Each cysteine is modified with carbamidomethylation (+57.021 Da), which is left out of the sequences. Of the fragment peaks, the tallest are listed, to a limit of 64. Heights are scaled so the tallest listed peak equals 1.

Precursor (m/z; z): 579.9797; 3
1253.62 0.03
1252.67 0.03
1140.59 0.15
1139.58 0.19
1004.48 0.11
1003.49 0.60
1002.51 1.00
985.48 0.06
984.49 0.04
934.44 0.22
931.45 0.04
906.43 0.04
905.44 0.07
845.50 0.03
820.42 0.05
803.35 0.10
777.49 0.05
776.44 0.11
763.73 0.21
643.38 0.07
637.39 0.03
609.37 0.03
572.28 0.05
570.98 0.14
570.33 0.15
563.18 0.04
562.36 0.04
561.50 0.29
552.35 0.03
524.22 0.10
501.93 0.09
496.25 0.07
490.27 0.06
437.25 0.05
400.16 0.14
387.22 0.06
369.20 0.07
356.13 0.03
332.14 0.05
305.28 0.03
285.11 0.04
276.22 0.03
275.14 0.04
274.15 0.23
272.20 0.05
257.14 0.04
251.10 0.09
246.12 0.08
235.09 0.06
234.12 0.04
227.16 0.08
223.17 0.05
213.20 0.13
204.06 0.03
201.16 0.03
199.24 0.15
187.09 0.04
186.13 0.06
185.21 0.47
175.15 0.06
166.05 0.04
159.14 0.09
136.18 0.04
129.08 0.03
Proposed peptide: VLSWIHPESQATITR [0.99]
Elemental formula: C78H124N22O23 | Precursor error: -2.1 ppm | Intensity explained: 59% | Bond coverage: 8 of 14 | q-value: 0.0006 | Measured neutral mass: 1736.917 Da | Peptide ends: one end was not made by the enzyme | Order not fixed by the main ion series: V1-L2, S3-W4, S9-A11, T12-T14
Peak labels: y9 at 1002.51; y9 13C at 1003.49; a2 at 185.21; y10-18(2+) or y5 at 561.50; y13(2+) at 763.73; y10 at 1139.58; y10 13C at 1140.59; y10(2+) at 570.33; b2 at 213.20; y7 at 776.44; immonium W at 159.14; y9(2+) at 501.93; y8 at 905.44; y1 at 175.15; y4 at 490.27; y9-17 at 985.48; a3 at 272.20; y7 13C at 777.49; y8 13C at 906.43; y9-18 at 984.49; y11 at 1252.67; y11 13C at 1253.62

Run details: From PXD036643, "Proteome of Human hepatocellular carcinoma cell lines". Organism of origin: Homo sapiens. Sample conditions: run type: fraction series; strain: HCCLM3; material: cultured cells; health: hepatocellular carcinoma; medium: DMEM with 10% fetal bovine serum; extract: whole-cell lysate tryptic peptides, high-pH reversed-phase fractionated; fraction: 1. The proteins were cleaved with trypsin. MS instrument: Q Exactive HF | fragmentation: HCD. Fragment masses are of low resolution, good to about 0.5 m/z.